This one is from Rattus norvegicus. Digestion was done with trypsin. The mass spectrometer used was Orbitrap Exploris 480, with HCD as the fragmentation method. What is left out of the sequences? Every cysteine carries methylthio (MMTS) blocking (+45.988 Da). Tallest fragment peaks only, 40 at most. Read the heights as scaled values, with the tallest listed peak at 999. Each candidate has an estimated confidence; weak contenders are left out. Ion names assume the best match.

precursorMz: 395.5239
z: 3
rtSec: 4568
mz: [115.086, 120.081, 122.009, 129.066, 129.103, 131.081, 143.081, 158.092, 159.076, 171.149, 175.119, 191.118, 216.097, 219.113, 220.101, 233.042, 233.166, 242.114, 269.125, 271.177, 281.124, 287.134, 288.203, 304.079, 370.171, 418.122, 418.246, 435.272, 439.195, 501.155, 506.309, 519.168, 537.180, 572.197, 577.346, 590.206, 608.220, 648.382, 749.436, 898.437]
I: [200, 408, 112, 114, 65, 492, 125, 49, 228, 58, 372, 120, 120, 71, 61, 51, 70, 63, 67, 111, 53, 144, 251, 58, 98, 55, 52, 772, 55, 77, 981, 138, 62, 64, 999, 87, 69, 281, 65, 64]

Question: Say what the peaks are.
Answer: 577.346: y5+, 506.309: y4+, 435.272: y3+, 131.081: a2+, 120.081: imm(F), 175.119: y1+, 648.382: y6+, 288.203: y2+, 159.076: b2+, 115.086: int. AA-CO, 287.134: b4+, 519.168: b6-H2O+, 143.081: int. AA, 216.097: b3+, 191.118: int. AF-CO, 129.066: int. AG, 271.177: y2-NH3+, 590.206: b7-H2O+, 219.113: int. AF, 608.220: b7+, 269.125: b4-H2O+, 749.436: y7+, 537.180: b6+, 418.122: b5-H2O+, 418.246: y3-NH3+, 158.092: y1-NH3+

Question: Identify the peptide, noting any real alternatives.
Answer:
#1 SAGACTAAAFLR (99%)

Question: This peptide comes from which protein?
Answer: Cytosol aminopeptidase (Lap3, Q68FS4), residues 458 to 469.

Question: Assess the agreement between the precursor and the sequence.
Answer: From the calculated m/z, 395.5232, an error of +1.7 ppm follows.

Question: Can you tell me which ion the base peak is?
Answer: m/z 577.346 is assigned as y5+, that is, the last 5 residues (AAFLR), charge 1+.

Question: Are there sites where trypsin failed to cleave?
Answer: Zero missed sites.